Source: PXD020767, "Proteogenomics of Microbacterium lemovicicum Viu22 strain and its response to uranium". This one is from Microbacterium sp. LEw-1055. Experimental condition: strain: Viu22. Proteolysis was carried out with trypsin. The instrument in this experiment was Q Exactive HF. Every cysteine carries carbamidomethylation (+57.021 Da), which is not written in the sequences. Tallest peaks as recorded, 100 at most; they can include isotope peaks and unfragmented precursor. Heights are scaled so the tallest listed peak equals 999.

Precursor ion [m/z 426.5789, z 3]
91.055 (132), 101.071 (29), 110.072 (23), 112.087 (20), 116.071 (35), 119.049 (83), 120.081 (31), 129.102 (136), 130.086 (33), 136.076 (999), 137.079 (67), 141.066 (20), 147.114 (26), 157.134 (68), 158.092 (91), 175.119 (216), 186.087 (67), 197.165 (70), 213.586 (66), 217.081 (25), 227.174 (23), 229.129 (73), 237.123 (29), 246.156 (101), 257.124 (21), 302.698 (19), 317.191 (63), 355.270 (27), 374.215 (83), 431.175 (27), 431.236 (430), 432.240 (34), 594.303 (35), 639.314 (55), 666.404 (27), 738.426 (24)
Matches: {"KIIIDTYGGAAR": "99%"}
PTMs: none
Formula: C57H96N16O17
Calculated monoisotopic mass: 1276.7139 Da
Precursor mass error: +0.7 ppm
Share of listed intensity explained: 72%
Bond coverage: 7 of 11
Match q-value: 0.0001
Neutral mass: 1276.715 Da
Assigned peaks: {"175.119": "y1", "246.156": "y2", "317.191": "y3", "374.215": "y4", "431.236": "y5", "594.303": "y6", "355.270": "b3", "158.092": "y1-NH3", "229.129": "y2-NH3", "186.087": "internal GGA", "217.081": "internal DT", "227.174": "internal II", "257.124": "internal GGAA", "112.087": "Imm-R-NH3", "136.076": "Imm-Y", "137.079": "Imm-Y iso1", "432.240": "y5 iso1"}